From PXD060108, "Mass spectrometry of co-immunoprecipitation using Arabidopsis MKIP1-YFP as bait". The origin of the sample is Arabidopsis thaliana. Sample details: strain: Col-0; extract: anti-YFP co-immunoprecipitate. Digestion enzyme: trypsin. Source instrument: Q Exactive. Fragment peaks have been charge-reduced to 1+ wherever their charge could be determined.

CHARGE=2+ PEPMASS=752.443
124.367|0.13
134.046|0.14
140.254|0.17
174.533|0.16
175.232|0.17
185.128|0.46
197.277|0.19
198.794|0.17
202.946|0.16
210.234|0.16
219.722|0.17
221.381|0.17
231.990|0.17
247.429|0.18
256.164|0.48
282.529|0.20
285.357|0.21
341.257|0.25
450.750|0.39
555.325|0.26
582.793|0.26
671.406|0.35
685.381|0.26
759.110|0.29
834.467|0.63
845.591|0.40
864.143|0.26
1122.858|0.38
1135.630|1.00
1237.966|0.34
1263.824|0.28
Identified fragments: y6 671.406, y7 834.467, y10 1135.630, b2 185.128, b3 256.164
ID: LAALTSLYPNLVTK (fairly high)
Chemical formula: C70H118N16O20; Calculated mass: 1502.8708 Da; Share of listed intensity explained: 33%; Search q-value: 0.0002; Neutral mass: 1502.871 Da